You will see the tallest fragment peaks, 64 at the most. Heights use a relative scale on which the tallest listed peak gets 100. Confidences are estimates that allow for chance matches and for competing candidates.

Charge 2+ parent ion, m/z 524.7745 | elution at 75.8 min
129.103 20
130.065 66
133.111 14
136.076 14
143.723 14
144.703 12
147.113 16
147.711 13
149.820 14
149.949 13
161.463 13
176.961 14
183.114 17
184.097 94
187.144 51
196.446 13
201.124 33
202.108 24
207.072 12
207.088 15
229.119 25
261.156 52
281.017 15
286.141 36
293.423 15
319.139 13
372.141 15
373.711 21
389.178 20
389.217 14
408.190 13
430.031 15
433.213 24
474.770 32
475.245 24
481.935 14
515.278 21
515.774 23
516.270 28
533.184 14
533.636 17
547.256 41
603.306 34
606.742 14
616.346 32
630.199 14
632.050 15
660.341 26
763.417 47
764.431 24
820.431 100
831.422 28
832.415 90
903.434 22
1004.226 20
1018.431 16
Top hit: K[+100.0160]GFNLQNK
Reliability: 0.99
Molecular formula: C46H73N13O15
Calculated mass: 1047.5349 Da
Mass error: -0.4 ppm
From protein: 2-isopropylmalate synthase (LEU4, P06208)
Position in protein: 375-382
Annotation:
147.113,y1
261.156,y2
389.217,y3
616.346,y5
763.417,y6
820.431,y7
286.141,b2
433.213,b3
547.256,b4
660.341,b5
129.103,y1-H2O
201.124,a1
515.774,precursor-H2O 2+
516.270,precursor-NH3 2+

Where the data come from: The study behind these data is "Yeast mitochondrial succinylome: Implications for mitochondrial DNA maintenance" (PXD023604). organism=Saccharomyces cerevisiae. Sample details: material: mitochondria (mitoplasts); genotype: wild type; extract: anti-succinyllysine enrichment. The enzyme used for digestion was trypsin. Note that the data were acquired on LTQ Orbitrap Elite with HCD fragmentation.